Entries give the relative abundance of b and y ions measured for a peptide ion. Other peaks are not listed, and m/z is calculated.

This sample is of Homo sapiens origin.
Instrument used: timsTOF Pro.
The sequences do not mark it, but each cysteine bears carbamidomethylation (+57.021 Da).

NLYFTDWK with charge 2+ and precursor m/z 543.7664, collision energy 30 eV
228.1343 (57)(b2) 333.1921 (85)(y2) 391.1976 (48)(b3)
549.2667 (67)(y4) 696.3351 (95)(y5) 859.3985 (100)(y6)
972.4825 (55)(y7)

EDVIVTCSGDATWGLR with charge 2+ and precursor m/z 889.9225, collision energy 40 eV
245.0768 (100)(b2) 344.1452 (77)(b3) 345.2245 (27)(y3)
457.2293 (99)(b4) 531.3038 (53)(y4) 556.2977 (39)(b5)
632.3515 (44)(y5) 657.3454 (59)(b6) 703.3886 (68)(y6)
817.3760 (45)(b7) 875.4370 (35)(y8) 904.4081 (76)(b8)
961.4295 (32)(b9) 962.4690 (28)(y9) 1076.4564 (59)(b10)
1122.4996 (82)(y10) 1223.5474 (36)(y11) 1322.6157 (63)(y12)

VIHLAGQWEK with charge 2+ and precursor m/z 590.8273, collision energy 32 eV
350.2187 (49)(b3) 534.3398 (100)(b5) 590.2933 (28)(y4)
591.3613 (63)(b6) 647.3148 (54)(y5) 718.3519 (47)(y6)
719.4199 (36)(b7) 831.4359 (41)(y7) 905.4992 (16)(b8)
968.4948 (54)(y8) 1034.5417 (56)(b9)

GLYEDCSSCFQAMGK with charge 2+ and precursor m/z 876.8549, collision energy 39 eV
204.1343 (100)(y2) 334.1761 (67)(b3) 335.1747 (73)(y3)
406.2119 (46)(y4) 463.2187 (64)(b4) 534.2704 (79)(y5)
578.2457 (64)(b5) 681.3389 (49)(y6) 738.2763 (52)(b6)
825.3083 (46)(b7) 841.3695 (43)(y7) 928.4016 (52)(y8)
1015.4336 (69)(y9) 1175.4642 (25)(y10) 1290.4912 (26)(y11)
1418.5352 (34)(b12) 1419.5337 (29)(y12)

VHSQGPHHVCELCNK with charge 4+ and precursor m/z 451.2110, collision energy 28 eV
237.1346 (58)(b2) 421.1864 (45)(y3) 509.2467 (75)(b5)
534.2704 (100)(y4) 743.3583 (30)(b7) 823.3437 (24)(y6)
880.4172 (61)(b8)

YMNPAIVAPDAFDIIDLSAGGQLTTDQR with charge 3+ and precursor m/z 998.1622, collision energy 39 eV
303.1775 (46)(y2) 409.1540 (41)(b3) 418.2045 (12)(y3)
519.2521 (46)(y4) 577.2439 (80)(b5) 620.2998 (21)(y5)
623.8229 (46)(y12++) 690.3279 (30)(b6) 733.3839 (39)(y6)
737.8784 (58)(y14++) 789.3964 (81)(b7) 860.4335 (60)(b8)
861.4424 (41)(y7) 918.4639 (34)(y8) 957.4863 (50)(b9)
975.4854 (83)(y9) 1046.5225 (60)(y10) 1067.0266 (46)(y20++)
1102.5452 (100)(y21++) 1133.5546 (22)(y11) 1152.0793 (42)(y22++)
1292.6663 (43)(y25++) 1361.6655 (24)(y13) 1474.7496 (21)(y14)

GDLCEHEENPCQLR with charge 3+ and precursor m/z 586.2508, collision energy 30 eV
337.1761 (51)(y5++) 416.2616 (64)(y3) 446.1704 (39)(b4)
542.7037 (20)(b9++) 576.2922 (43)(y4) 591.7697 (43)(y9++)
673.3450 (80)(y5) 712.2719 (51)(b6) 736.3063 (100)(y11++)
787.3879 (47)(y6) 792.8483 (56)(y12++) 841.3145 (21)(b7)
970.3571 (35)(b8) 1045.4731 (46)(y8) 1084.4000 (29)(b9)
1182.5320 (12)(y9)

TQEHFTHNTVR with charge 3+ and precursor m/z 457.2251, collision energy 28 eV
364.1959 (100)(y6++) 489.2780 (53)(y4) 598.2782 (54)(b10++)
626.3369 (80)(y5) 727.3846 (64)(y6) 874.4530 (53)(y7)

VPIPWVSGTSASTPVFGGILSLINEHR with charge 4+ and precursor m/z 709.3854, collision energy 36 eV
312.1779 (100)(y2) 555.2634 (46)(y4) 593.3446 (89)(b5)
668.3475 (87)(y5) 678.3751 (48)(y12++) 692.4130 (71)(b6)
776.4357 (95)(y14++) 779.4450 (39)(b7) 781.4315 (58)(y6)
826.9596 (54)(y15++) 868.4636 (52)(y7) 949.5101 (55)(y18++)
981.5476 (25)(y8) 1095.5834 (47)(b11) 1208.6746 (84)(y11)